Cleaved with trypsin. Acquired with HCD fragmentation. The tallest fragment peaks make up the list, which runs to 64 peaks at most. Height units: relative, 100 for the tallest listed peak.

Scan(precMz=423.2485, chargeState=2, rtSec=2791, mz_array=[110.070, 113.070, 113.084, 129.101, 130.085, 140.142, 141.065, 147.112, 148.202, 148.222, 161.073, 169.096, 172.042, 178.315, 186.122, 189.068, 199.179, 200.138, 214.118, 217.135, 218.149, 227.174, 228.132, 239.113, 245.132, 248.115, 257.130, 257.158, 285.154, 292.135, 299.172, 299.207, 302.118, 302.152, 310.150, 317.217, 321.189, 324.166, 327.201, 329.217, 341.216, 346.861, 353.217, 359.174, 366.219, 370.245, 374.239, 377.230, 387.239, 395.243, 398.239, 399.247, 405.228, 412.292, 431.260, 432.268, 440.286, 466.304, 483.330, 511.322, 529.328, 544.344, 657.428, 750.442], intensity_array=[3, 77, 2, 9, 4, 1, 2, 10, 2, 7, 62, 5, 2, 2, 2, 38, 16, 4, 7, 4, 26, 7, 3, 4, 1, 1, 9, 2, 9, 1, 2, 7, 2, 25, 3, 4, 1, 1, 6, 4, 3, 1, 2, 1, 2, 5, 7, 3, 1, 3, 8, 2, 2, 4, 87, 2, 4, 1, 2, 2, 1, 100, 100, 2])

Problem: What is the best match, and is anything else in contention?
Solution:
1) GMLLGGVAK (prob. 0.99)

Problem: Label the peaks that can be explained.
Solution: 129.101: y1-H2O, 130.085: y1-NH3, 147.112: y1, 161.073: a2, 189.068: b2, 199.179: internal-LL-CO, 200.138: y2-H2O, 214.118: internal-GGV, 217.135: internal-ML-CO, 218.149: y2, 227.174: internal-LL, 228.132: internal-LGG, 245.132: internal-ML, 285.154: internal-GGVA, 299.207: y3-H2O, 302.152: b3, 317.217: y3, 327.201: internal-LGGV, 329.217: y7^2, 341.216: internal-LLGG, 374.239: y4, 431.260: y5, 544.344: y6, 657.428: y7